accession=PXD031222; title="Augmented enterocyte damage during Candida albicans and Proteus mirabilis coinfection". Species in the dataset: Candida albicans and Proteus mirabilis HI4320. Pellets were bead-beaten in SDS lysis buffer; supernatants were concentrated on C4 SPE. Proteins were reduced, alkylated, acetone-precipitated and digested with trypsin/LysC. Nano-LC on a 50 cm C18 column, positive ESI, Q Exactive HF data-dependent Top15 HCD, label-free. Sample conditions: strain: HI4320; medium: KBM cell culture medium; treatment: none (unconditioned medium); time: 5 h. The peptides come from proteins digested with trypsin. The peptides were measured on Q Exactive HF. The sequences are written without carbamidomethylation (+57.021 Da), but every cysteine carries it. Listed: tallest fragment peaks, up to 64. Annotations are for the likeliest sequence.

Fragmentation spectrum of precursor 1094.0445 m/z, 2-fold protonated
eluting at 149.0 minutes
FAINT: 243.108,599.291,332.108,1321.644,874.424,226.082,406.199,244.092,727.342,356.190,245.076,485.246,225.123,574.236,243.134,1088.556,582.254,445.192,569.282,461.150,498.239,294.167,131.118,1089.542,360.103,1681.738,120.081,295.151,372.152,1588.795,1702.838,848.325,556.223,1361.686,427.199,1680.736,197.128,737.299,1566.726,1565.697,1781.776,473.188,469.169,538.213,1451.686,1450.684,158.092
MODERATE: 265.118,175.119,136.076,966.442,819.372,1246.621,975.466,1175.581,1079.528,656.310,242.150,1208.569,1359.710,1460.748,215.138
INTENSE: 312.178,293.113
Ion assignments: 175.119 is y1 | 485.246 is y3 | 599.291 is y4 | 874.424 is y6 | 975.466 is y7 | 1088.556 is y8 | 1175.581 is y9 | 1246.621 is y10 | 1359.710 is y11 | 242.150 is b2 | 356.190 is b3 | 727.342 is b6 | 1460.748 is b13 | 1588.795 is b14 | 1702.838 is b15 | 158.092 is y1-NH3 | 225.123 is b2-NH3 | 582.254 is b5-NH3 | 372.152 is internal QNE | 120.081 is Imm-F | 136.076 is Imm-Y
Assignment: IQNENQTLASITFQNYFR
Confidence: near certain
Runners-up: nothing close
Modified residues: none
Elemental formula: C97H147N27O31
Theoretical neutral mass: 2186.0756 Da
Precursor error: -0.5 ppm
Bond coverage: 13 of 17
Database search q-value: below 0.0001
Neutral mass: 2186.074 Da
Order taken from the database: I1-Q2, E4-Q6, Y16-F17